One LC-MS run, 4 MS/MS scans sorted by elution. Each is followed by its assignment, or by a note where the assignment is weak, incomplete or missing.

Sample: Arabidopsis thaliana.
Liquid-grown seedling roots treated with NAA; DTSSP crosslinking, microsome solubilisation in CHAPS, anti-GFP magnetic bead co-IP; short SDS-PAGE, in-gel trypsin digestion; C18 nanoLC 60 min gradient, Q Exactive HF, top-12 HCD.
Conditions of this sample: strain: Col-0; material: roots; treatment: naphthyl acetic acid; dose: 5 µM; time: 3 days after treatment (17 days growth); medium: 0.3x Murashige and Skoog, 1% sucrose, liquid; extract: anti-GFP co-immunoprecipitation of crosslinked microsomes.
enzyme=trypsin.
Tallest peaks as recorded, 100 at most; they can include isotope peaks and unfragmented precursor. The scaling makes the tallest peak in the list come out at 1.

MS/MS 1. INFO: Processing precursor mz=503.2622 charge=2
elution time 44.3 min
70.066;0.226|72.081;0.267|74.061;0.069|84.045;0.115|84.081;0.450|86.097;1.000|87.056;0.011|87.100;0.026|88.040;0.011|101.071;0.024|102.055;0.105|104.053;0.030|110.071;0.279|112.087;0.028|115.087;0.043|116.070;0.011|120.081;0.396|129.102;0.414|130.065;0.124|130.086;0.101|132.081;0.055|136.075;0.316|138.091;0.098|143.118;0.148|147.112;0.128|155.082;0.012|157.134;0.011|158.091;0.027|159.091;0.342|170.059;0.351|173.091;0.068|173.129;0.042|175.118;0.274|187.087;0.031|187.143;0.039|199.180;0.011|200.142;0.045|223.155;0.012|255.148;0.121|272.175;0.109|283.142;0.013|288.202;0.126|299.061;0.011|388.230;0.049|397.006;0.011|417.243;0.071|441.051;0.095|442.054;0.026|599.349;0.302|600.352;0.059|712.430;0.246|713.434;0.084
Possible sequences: no reliable match

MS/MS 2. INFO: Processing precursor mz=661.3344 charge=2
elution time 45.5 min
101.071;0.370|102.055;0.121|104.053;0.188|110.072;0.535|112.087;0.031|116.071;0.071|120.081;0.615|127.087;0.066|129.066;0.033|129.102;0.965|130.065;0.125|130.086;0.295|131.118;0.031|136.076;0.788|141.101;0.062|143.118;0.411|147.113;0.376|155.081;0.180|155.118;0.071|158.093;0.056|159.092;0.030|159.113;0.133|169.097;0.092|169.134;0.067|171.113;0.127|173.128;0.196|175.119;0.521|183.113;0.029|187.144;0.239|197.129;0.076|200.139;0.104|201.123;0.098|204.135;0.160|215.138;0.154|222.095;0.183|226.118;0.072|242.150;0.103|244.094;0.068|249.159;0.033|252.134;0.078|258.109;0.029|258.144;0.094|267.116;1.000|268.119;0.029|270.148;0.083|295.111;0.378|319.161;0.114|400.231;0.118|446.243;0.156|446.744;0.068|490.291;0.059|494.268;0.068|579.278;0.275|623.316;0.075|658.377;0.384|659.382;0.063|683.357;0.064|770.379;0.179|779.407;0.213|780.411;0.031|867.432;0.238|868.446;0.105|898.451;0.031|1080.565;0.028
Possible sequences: unknown

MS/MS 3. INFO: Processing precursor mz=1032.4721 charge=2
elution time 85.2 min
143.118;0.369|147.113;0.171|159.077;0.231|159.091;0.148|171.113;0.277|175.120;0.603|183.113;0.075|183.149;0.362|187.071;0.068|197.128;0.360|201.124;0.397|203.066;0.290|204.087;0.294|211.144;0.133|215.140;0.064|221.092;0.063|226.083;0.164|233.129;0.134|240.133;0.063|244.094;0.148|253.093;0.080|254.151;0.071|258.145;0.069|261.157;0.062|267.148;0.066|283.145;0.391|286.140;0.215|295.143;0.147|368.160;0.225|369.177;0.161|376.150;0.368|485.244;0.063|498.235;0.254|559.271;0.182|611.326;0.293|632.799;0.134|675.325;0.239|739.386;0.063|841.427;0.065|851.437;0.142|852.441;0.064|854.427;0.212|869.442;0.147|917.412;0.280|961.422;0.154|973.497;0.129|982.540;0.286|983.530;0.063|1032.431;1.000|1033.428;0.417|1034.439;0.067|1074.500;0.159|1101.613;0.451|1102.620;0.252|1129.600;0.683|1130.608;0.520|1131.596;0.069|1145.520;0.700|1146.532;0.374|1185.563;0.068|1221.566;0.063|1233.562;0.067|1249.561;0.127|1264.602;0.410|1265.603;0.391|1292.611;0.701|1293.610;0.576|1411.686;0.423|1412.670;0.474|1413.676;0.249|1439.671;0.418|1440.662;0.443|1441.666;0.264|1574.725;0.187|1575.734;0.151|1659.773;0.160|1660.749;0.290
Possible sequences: none found

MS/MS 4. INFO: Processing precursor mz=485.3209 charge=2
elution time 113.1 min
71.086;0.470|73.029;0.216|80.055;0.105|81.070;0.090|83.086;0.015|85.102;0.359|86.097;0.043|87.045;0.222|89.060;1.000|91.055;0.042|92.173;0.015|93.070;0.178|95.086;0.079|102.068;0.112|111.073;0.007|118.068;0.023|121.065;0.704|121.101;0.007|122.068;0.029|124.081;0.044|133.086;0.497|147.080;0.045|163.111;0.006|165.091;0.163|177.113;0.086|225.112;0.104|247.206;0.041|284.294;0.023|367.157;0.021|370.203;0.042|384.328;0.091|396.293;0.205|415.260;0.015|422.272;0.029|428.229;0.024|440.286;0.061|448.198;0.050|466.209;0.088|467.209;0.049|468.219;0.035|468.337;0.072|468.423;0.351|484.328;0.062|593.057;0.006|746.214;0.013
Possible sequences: no reliable match